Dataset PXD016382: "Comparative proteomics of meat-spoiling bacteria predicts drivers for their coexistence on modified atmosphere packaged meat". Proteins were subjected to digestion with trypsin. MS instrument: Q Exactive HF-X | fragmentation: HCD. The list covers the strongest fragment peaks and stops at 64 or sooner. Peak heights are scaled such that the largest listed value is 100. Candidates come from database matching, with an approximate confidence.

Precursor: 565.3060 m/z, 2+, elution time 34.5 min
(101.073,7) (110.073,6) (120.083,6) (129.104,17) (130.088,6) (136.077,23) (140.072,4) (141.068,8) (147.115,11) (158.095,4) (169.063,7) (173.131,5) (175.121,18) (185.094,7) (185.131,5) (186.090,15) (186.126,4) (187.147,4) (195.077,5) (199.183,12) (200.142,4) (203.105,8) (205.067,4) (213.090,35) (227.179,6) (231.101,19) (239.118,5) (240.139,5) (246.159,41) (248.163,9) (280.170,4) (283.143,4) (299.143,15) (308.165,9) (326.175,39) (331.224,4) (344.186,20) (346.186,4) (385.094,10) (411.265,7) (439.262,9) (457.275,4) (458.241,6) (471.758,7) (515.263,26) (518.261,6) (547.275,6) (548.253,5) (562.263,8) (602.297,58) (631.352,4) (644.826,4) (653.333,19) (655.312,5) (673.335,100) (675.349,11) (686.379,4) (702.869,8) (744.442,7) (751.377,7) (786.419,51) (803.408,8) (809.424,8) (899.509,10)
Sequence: ETIIASGPDAR, probability 99%
Mass error: +17.6 ppm
Cleavages seen: 8 of 10
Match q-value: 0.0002
Neutral mass: 1128.597 Da
Explained peaks: 175.121: y1 | 246.159: y2 | 458.241: y4 | 515.263: y5 | 602.297: y6 | 673.335: y7 | 786.419: y8 | 899.509: y9 | 231.101: b2 | 344.186: b3 | 457.275: b4 | 158.095: y1-NH3 | 213.090: b2-H2O | 326.175: b3-H2O | 439.262: b4-H2O | 203.105: a2 | 185.131: int IA | 199.183: int II-CO | 227.179: int II